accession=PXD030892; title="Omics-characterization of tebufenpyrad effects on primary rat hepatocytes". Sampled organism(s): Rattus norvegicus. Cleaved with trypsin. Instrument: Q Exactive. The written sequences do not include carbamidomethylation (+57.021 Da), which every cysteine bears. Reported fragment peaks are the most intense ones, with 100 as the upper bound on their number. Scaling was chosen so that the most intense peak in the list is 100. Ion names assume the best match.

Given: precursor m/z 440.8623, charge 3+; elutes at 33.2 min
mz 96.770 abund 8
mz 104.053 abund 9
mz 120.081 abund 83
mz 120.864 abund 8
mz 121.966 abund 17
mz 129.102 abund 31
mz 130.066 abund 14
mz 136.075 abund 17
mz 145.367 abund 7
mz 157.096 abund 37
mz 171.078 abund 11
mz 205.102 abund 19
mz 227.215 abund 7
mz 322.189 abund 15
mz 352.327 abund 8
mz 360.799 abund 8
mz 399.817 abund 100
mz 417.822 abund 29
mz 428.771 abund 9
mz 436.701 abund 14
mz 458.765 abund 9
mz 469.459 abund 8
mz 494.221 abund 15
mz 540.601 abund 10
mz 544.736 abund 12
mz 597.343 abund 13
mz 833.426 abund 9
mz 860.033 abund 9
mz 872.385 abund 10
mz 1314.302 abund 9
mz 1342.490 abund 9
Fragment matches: 322.189 y2, 597.343 y4, 872.385 y6, 436.701 y6^2+, 494.221 y7^2+, 544.736 y8^2+, 205.102 a2, 104.053 immonium M, 120.081 immonium F
Proposed peptide: TMTDCDFKFR (confident)
Mods: only the fixed ones
Molecular formula: C56H85N15O18S2
Calculated monoisotopic mass: 1319.5638 Da
Organism: Rattus norvegicus